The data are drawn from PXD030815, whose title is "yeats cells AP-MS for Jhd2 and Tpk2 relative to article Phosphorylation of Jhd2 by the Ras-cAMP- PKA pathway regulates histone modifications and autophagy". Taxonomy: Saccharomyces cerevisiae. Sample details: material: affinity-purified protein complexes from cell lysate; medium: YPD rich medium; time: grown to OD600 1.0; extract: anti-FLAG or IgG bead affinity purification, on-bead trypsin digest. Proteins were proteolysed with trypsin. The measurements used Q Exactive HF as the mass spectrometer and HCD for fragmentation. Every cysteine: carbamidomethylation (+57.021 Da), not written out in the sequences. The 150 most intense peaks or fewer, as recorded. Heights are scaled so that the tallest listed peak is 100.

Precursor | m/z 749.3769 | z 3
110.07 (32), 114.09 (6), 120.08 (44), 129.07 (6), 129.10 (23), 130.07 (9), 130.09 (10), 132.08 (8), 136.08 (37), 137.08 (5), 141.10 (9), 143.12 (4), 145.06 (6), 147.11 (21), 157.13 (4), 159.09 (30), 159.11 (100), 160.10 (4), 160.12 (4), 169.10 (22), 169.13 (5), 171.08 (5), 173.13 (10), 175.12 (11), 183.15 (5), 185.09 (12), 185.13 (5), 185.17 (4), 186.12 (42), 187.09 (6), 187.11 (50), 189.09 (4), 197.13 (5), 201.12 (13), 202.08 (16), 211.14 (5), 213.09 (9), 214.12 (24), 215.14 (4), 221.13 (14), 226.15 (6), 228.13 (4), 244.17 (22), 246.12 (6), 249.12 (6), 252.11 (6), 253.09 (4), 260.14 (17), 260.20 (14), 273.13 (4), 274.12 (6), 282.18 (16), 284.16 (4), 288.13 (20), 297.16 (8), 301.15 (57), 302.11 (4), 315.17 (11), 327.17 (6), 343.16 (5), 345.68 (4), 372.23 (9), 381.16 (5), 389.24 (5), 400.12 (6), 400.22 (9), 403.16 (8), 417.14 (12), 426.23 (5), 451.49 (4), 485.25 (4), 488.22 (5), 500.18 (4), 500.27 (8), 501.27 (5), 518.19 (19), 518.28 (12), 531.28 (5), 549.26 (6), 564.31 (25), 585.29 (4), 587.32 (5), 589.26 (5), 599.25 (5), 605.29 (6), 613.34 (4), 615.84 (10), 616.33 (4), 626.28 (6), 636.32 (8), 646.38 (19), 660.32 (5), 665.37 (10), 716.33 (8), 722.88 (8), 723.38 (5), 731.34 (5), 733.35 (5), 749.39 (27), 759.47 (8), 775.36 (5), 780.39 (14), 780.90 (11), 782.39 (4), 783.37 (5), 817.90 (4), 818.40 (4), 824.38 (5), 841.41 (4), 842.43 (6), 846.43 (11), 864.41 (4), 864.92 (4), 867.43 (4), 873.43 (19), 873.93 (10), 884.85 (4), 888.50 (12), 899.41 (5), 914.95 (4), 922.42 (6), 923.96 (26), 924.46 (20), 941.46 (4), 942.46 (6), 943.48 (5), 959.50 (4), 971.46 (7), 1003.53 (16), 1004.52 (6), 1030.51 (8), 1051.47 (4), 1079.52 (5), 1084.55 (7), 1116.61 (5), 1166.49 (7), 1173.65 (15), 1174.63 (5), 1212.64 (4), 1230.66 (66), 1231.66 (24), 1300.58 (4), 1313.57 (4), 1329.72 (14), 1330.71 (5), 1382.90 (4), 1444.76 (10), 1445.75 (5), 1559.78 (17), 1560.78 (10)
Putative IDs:
1. SVNVTWDDVGGLDEIKEELK - 99%
Modifications: none
Chemical formula: C98H156N24O36
Precursor error: -1.1 ppm
Share of listed intensity explained: 57%
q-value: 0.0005
Protein: Cell division control protein 48 (CDC48, P25694)
Position in protein: 481-500
Observed mass: 2245.109 Da
Residues the ladder does not order: S1-V2
Interpreted peaks: 129.10 -> y1-18; 130.09 -> y1-17; 147.11 -> y1; 159.09 -> imm. W; 159.11 -> a2; 160.10 -> imm. W M+1; 160.12 -> a2 M+1; 169.10 -> b2-18; 173.13 -> VT-28 internal; 186.12 -> VN-28 internal; 187.11 -> b2; 201.12 -> VT internal; 214.12 -> VN internal; 228.13 -> GGL internal; 260.14 -> TW-28 internal; 260.20 -> y2; 288.13 -> TW internal; 297.16 -> NVT-18 internal; 301.15 -> b3; 302.11 -> WD internal; 315.17 -> NVT internal; 343.16 -> GGLD internal; 389.24 -> y3; 400.22 -> b4; 403.16 -> TWD internal; 417.14 -> WDD internal; 500.27 -> y4-18; 501.27 -> b5; 518.19 -> TWDD internal; 518.28 -> y4; 587.32 -> y10^2; 615.84 -> y11^2; 646.38 -> y5; 665.37 -> y12^2; 722.88 -> y13^2; 723.38 -> y13^2 M+1; 759.47 -> y6; 780.39 -> y14^2; 864.92 -> b16^2; 873.43 -> y15^2; 873.93 -> y15^2 M+1; 888.50 -> y7; 914.95 -> y16-18^2; 923.96 -> y16^2; 924.46 -> y16^2 M+1; 1003.53 -> y8; 1030.51 -> y18^2; 1116.61 -> y9; 1173.65 -> y10; 1212.64 -> y11-18; 1230.66 -> y11; 1231.66 -> y11 M+1; 1329.72 -> y12; 1444.76 -> y13; 1559.78 -> y14; 1560.78 -> y14 M+1